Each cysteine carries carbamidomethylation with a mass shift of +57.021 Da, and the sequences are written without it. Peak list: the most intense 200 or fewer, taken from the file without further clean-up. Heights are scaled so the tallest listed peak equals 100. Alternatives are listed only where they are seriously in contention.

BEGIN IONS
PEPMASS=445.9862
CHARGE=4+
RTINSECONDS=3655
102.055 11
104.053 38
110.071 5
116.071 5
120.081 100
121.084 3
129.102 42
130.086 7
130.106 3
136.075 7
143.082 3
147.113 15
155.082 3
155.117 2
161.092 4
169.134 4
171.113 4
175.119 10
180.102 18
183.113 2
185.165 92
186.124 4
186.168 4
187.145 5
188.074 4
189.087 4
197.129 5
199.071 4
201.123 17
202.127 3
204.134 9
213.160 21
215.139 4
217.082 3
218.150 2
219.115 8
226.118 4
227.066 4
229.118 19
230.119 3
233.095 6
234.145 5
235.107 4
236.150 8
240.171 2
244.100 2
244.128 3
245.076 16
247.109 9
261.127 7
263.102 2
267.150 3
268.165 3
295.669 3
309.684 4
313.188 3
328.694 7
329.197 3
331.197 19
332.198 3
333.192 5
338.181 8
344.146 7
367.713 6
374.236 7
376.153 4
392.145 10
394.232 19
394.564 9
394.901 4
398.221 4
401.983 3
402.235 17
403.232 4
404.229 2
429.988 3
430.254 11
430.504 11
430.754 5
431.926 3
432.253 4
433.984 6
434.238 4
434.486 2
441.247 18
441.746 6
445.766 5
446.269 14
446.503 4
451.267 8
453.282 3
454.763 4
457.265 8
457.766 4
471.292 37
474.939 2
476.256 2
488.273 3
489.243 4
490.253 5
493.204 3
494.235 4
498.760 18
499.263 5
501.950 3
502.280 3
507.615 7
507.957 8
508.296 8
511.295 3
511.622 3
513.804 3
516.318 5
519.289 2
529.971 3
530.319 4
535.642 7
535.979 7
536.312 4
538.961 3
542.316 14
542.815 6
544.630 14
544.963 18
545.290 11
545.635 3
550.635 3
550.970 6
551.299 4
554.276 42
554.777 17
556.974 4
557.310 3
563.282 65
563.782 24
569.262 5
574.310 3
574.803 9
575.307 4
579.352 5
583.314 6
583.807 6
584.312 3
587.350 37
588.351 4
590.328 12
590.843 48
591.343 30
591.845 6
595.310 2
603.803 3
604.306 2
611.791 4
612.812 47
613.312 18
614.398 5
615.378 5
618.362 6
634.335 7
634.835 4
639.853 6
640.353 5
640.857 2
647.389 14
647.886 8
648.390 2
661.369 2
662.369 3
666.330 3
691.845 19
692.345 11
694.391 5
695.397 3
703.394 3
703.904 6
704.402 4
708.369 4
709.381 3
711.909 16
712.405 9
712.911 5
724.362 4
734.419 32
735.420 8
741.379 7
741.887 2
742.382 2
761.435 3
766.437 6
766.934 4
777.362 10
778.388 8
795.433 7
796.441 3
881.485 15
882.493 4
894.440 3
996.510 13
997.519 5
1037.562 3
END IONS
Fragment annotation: y1 +R at 175.119 | y2 +Y at 338.181 | y3 +I at 451.267 | y5 +DK at 694.391 | y6 +T at 795.433 | y6++ at 398.221 | y7++ +L at 454.763 | y8 +E at 1037.562 | y8++ at 519.289 | y9++ +Q at 583.314 | y10++ +I at 639.853 | y11++ +K at 703.904 | y12+++ +N at 507.615 | y13+++ +E at 550.635 | y3-NH3 at 434.238 | y9-H2O++ at 574.310 | y9-NH3++ at 574.803 | a2 at 233.095 | imm(E) at 102.055 | imm(M) at 104.053 | imm(Y) at 136.075 | y13+++ M+1 at 550.970 | y9-NH3++ M+1 at 575.307 | y10++ M+1 at 640.353 | y10++ M+2 at 640.857 | y5 M+1 at 695.397 | y11++ M+1 at 704.402 | y6 M+1 at 796.441
Suggested sequence: MENKIQELTDKIYR
Estimated confidence: very likely, 90%
Intensity explained: 10% | Backbone bonds with an ion: 12 of 13 | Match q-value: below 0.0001 | Neutral mass: 1779.916 Da
Probably co-isolated: LVEDFFGKAPSK (3+, m/z 446.57): y1 at 147.113 | b2 at 213.160 | y2 at 234.145 | y3 at 331.197 | y4 at 402.235 | y6 at 587.350 | y7 at 734.419 | y8 at 881.485 | y9 at 996.510

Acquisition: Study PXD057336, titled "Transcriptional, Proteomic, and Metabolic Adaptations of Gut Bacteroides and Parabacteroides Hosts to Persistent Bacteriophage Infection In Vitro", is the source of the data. Protease for the digest: trypsin. MS instrument: Orbitrap Exploris 480 | fragmentation: HCD.